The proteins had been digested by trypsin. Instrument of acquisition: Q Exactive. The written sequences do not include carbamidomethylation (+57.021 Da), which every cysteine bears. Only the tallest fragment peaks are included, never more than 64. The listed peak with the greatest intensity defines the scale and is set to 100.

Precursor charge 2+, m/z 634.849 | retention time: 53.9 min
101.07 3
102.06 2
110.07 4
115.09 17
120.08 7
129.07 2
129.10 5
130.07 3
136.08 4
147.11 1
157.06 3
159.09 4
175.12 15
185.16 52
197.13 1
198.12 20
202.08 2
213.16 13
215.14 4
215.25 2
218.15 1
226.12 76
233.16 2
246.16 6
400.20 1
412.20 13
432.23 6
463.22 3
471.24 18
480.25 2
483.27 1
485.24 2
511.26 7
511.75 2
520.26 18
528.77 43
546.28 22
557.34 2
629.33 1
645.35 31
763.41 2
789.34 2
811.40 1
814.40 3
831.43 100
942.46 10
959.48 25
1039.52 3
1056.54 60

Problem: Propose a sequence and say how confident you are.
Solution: VIPQWVNWAR, 99%

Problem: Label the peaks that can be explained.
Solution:
m/z 831.43: y6
m/z 226.12: PQ internal
m/z 1056.54: y8
m/z 185.16: a2
m/z 528.77: y8++
m/z 645.35: y5
m/z 959.48: y7
m/z 546.28: y4
m/z 198.12: PQ-CO internal
m/z 520.26: y8-NH3++
m/z 175.12: y1
m/z 412.20: PQW internal
m/z 213.16: b2
m/z 942.46: y7-NH3
m/z 511.26: PQWV internal
m/z 246.16: y2
m/z 432.23: y3
m/z 159.09: imm(W)
m/z 814.40: y6-NH3
m/z 1039.52: y8-NH3
m/z 101.07: imm(Q)
m/z 480.25: y7++
m/z 400.20: WVN internal